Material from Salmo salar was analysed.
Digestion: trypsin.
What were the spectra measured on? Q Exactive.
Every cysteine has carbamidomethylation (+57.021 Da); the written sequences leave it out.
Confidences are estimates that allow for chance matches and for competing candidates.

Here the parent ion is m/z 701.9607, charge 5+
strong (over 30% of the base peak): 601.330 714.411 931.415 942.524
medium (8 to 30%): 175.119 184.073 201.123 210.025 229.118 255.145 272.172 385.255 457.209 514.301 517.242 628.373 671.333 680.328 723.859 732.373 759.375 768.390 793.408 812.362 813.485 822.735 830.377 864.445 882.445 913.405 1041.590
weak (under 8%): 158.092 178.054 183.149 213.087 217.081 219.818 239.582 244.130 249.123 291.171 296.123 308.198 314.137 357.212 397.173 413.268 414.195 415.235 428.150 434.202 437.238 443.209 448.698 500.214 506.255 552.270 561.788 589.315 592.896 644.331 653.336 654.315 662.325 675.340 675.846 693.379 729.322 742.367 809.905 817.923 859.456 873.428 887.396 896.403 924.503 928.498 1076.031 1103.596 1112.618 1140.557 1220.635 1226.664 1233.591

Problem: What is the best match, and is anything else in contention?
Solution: KDLCPDTTPPIEDQIAKEVENAVEVISEIPR
How sure: 99%

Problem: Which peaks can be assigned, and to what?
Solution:
mz,ion
175.119,y1 +R
272.172,y2 +P
385.255,y3 +I
514.301,y4 +E
601.330,y5 +S
714.411,y6 +I
813.485,y7 +V
942.524,y8 +E
1041.590,y9 +V
1112.618,y10 +A
1226.664,y11 +N
653.336,y29(5+)
244.130,b2 +KD
357.212,b3 +L
517.242,b4 +C
729.322,b6 +PD
830.377,b7 +T
931.415,b8 +T
1076.031,b19(2+)
1140.557,b20(2+) +E
158.092,y1-NH3
255.145,y2-NH3
924.503,y8-H2O
500.214,b4-NH3
812.362,b7-H2O
913.405,b8-H2O
457.209,b8-H2O(2+)
201.123,internal IS
213.087,internal PD
217.081,internal DT
229.118,internal DL
296.123,internal PDT-H2O
308.198,internal PPI
314.137,internal PDT
414.195,internal VENA
437.238,internal PPIE
680.328,internal PPIEDQ